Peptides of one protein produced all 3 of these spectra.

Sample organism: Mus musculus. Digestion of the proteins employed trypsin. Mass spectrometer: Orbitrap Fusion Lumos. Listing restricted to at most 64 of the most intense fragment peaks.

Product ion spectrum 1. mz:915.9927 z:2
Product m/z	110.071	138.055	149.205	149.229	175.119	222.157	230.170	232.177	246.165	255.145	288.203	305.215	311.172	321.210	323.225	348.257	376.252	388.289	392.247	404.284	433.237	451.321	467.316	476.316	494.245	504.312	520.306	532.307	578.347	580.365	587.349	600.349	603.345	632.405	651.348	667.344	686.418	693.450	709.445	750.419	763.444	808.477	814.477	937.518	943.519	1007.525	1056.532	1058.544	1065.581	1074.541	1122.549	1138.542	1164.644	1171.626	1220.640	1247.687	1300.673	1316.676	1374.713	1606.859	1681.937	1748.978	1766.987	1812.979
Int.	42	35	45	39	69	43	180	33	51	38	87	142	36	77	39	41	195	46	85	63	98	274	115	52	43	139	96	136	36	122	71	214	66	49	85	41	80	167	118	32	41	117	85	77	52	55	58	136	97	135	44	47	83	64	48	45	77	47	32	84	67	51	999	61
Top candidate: (tmtpro)-AQM(diox)VQEDLEK(tmtpro) 0.90
Interpreted peaks: y1 at 451.321, b1 at 376.252, y3 at 693.450, whole tag at 305.215, b2 at 504.312, y2 at 580.365, y4 at 808.477, y6 at 1065.581, y7 at 1164.644, y5 at 937.518, a2 at 476.316, b7 at 1138.542, b3 at 667.344, a1 at 348.257

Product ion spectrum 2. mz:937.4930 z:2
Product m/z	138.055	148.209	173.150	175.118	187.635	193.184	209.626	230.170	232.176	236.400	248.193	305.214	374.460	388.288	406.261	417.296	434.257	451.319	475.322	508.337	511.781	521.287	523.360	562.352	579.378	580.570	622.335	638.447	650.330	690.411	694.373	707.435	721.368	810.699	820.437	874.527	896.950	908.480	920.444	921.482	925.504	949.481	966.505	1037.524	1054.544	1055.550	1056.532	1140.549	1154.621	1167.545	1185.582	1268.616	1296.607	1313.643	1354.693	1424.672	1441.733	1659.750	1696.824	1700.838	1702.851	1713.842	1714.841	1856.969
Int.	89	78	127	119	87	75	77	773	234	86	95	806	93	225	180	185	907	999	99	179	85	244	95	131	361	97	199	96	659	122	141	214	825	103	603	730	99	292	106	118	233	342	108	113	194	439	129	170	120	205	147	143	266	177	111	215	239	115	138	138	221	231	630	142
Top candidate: (tmtpro)-ESEAVEW(diox)QQK(tmtpro) 0.90
Interpreted peaks: y1 at 451.319, b1 at 434.257, b4 at 721.368, whole tag at 305.214, b3 at 650.330, b5 at 820.437, y2 at 579.378, b6 at 949.481, y4-NH3 at 908.480, b2 at 521.287, y4 at 925.504, y3 at 707.435, b7 at 1167.545, a3 at 622.335, y5 at 1054.544, a1 at 406.261, y2-NH3 at 562.352, y3-NH3 at 690.411, a6 at 921.482, y5-NH3 at 1037.524

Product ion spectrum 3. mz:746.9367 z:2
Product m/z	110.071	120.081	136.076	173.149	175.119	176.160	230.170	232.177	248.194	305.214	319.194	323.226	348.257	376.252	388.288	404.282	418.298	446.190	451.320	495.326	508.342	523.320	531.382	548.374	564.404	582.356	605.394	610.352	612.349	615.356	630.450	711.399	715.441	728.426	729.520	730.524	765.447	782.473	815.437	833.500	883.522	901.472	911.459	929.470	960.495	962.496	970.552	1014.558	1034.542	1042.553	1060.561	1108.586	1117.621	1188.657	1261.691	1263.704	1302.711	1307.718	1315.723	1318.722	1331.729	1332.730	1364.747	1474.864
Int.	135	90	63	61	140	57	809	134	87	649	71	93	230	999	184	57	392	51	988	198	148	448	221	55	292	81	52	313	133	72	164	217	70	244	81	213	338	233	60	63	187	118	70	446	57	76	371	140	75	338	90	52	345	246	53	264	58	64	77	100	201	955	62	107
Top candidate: (tmtpro)-AFSTW(diox)LK(tmtpro) 0.90
Interpreted peaks: b1 at 376.252, y1 at 451.320, whole tag at 305.214, b2 at 523.320, b5 at 929.470, y5 at 970.552, y6 at 1117.621, y3-NH3 at 765.447, b6 at 1042.553, b3 at 610.352, y2 at 564.404, y3 at 782.473, a1 at 348.257, b4 at 711.399, a2 at 495.326, y4 at 883.522, a6 at 1014.558, a5 at 901.472, Imm-F at 120.081, a3 at 582.356, b5-H2O at 911.459

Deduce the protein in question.
Moesin (Msn, P26041).

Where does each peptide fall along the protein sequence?
AFSTWLK (54-60), ESEAVEWQQK (439-448), AQMVQEDLEK (449-458).

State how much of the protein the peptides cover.
Coverage by residue: 27 of 577 (5%).